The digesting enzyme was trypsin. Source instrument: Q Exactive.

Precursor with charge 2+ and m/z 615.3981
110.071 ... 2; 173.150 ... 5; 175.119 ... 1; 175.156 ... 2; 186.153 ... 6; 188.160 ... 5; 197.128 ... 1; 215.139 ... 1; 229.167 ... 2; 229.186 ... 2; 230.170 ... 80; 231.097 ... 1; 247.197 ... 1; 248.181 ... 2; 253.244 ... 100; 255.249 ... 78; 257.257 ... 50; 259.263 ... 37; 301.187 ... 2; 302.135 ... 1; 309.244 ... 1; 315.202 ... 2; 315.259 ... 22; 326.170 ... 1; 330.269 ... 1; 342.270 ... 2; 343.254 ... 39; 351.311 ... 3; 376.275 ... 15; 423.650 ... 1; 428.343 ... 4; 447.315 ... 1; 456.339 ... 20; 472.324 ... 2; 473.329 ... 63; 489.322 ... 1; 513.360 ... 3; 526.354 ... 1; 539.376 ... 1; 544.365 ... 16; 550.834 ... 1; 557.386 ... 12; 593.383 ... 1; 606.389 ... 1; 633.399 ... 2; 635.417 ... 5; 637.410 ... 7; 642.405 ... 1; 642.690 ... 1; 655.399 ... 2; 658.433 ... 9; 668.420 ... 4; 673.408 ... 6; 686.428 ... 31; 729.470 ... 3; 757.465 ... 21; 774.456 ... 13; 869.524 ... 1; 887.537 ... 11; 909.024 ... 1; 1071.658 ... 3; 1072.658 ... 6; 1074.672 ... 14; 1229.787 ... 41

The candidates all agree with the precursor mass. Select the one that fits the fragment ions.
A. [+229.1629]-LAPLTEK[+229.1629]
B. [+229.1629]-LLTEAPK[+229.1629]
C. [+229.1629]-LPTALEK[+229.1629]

(B)
b and y ions with a match: 3 for A, 11 for B and 3 for C.

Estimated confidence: 0.99
Fragment annotation:
| m/z | ion |
|---|---|
| 376.28 | y1 |
| 473.33 | y2 |
| 544.37 | y3 |
| 673.41 | y4 |
| 774.46 | y5 |
| 887.54 | y6 |
| 343.25 | b1 |
| 456.34 | b2 |
| 557.39 | b3 |
| 686.43 | b4 |
| 757.47 | b5 |
| 526.35 | y3-H2O |
| 655.40 | y4-H2O |
| 869.52 | y6-H2O |
| 539.38 | b3-H2O |
| 668.42 | b4-H2O |
| 315.26 | a1 |
| 428.34 | a2 |
| 658.43 | a4 |
| 729.47 | a5 |
| 606.39 | prec-H2O^2 |
| 1229.79 | prec |
| 302.14 | int. TEA |
| 230.17 | cleaved tag |